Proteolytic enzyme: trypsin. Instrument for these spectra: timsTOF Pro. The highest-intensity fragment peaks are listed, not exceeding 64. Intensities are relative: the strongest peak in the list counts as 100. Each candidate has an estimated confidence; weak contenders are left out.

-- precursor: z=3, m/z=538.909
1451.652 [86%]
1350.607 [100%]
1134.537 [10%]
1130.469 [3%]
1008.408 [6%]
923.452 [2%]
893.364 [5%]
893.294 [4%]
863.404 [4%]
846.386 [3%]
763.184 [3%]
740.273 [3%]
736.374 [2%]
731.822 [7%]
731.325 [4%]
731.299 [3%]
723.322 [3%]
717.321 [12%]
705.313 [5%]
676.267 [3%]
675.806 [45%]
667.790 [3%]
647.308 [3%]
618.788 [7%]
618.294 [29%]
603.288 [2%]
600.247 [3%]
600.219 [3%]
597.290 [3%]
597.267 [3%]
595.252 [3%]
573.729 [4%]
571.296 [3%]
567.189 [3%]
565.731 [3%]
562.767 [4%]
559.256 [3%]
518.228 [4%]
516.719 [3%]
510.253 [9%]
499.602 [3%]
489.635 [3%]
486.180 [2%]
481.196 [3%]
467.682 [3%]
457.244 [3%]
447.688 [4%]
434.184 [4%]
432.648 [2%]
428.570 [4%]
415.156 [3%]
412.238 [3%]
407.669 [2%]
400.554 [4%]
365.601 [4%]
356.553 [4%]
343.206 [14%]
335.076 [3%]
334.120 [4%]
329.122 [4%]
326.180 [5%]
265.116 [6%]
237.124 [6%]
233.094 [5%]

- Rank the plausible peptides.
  {"YTDTDRENYNPAR": 0.99}

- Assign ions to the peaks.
  343.206 y3
457.244 y4
863.404 y7
510.253 y8++
1134.537 y9
618.294 y10++
1350.607 y11
675.806 y11++
1451.652 y12
265.116 b2
481.196 b4
326.180 y3-NH3
603.288 y5-NH3
717.321 y6-NH3
846.386 y7-NH3
559.256 y9-NH3++
237.124 a2

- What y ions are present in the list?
  y3, y4, y7, y8, y9, y10, y11 and y12.

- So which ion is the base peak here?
  m/z: 1350.607 | Ion: y11 | Description: the last 11 residues (DTDRENYNPAR), charge 1+